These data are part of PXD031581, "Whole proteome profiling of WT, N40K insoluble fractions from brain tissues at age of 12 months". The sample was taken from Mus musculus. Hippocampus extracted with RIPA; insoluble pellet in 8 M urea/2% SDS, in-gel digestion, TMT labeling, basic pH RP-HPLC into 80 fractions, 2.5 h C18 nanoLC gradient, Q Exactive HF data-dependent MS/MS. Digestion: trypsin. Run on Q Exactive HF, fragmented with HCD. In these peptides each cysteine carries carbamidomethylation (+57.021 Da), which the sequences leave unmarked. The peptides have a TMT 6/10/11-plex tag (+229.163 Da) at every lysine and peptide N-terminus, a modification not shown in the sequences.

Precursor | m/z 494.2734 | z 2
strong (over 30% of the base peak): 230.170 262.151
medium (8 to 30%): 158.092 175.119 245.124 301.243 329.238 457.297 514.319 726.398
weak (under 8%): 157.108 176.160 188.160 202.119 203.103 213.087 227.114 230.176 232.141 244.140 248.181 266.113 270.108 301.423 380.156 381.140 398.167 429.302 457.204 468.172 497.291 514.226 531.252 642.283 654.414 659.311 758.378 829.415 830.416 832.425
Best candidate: VQGPDSR 0.99
Formula: C38[13C]4H71N12[15N]O14; Theoretical neutral mass: 986.5348 Da; Error: -2.6 ppm; Matched intensity: 84%; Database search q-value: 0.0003; Observed mass: 986.532 Da; Order not fixed by the main ion series: P4-D5
Peak assignments: 262.15: y2 | 230.17: whole tag | 726.40: b5 | 175.12: y1 | 329.24: b1 | 301.24: a1 | 457.30: b2 | 158.09: y1-NH3 | 514.32: b3 | 245.12: y2-NH3 | 244.14: y2-H2O | 514.23: y5-NH3 | 213.09: internal PD | 531.25: y5 | 642.28: y6-NH3 | 659.31: y6 | 270.11: internal GPD | 457.20: y4-NH3 | 497.29: b3-NH3 | 429.30: a2 | 157.11: y1-H2O | 398.17: internal QGPD